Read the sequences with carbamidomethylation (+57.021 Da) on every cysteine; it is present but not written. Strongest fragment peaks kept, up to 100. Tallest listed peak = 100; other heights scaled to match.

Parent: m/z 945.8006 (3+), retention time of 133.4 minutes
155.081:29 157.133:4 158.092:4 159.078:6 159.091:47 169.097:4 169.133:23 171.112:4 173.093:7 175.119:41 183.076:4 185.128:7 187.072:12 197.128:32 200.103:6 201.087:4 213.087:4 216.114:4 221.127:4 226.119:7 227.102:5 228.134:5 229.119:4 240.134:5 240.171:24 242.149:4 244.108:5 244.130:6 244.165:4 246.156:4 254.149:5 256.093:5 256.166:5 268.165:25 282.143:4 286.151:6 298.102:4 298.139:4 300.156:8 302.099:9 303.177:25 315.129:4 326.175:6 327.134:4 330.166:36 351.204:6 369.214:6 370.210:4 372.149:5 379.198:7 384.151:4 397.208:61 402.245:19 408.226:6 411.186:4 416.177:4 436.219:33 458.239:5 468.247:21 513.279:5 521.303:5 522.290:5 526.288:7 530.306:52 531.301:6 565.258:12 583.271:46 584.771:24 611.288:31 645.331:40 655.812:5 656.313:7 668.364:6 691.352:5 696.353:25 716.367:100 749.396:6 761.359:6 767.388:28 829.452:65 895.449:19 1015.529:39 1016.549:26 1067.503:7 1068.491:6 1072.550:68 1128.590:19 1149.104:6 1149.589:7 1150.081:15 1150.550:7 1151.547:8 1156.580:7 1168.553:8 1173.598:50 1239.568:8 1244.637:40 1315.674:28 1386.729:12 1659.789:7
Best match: (pyro)-QAVPGLEADLAQGDTAAATGWLADQVQR [very high, 99%]
Elemental formula: C122H191N35O43
Monoisotopic mass: 2834.3835 Da
Mass error: -1.2 ppm
Intensity explained: 69%
Protein: Metal-dependent carboxypeptidase (SPO2053, Q5LRS2)
Residues: 424-451
Observed mass: 2834.380 Da
Stretches of unproven order: Q1-A2, L6-Q12, G13-A16
What each peak is:
* 716.367 = y6
* 1072.550 = y9
* 829.452 = y7
* 397.208 = internal-PGLE
* 530.306 = y4
* 1173.598 = y10
* 159.091 = imm W
* 583.271 = internal-PGLEAD
* 175.119 = y1
* 645.331 = y5
* 1244.637 = y11
* 1015.529 = y8
* 436.219 = b5
* 197.128 = internal-VP
* 155.081 = a2
* 1315.674 = y12
* 303.177 = y2
* 268.165 = internal-AVP
* 169.133 = internal-VP-CO
* 468.247 = internal-PGLEA
* 402.245 = y3
* 187.072 = internal-AD
* 300.156 = internal-GLE
* 173.093 = internal-TA
* 185.128 = internal-LA
* 1156.580 = y10-NH3
* 379.198 = b4
* 1659.789 = y16
* 226.119 = internal-TAA-H2O
* 286.151 = y2-NH3
* 351.204 = a4
* 200.103 = internal-AQ
* 408.226 = a5
* 244.130 = internal-TAA
* 159.078 = internal-TG
* 244.108 = internal-GW
* 513.279 = y4-NH3
* 458.239 = internal-TGWL
* 254.149 = a3
* 228.134 = internal-QV
* 372.149 = internal-AQGD
* 315.129 = internal-ADQ
* 157.133 = internal-LA-CO
* 183.076 = b2
* 201.087 = internal-EA
* 216.114 = internal-GW-CO
* 282.143 = b3
* 171.112 = internal-AV
* 370.210 = internal-LAQG
* 229.119 = internal-DL
* 158.092 = y1-NH3

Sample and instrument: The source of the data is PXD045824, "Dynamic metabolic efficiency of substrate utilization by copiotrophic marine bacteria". Organisms in this study: Alteromonas macleodii and Ruegeria pomeroyi DSS-3. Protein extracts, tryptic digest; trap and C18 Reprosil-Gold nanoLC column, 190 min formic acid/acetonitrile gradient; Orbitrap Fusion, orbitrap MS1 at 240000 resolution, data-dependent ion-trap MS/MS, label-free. Sample conditions: strain: DSS-3; material: cells; medium: acetate. Peptides were generated by digestion with trypsin. The mass spectrometer was Orbitrap Fusion.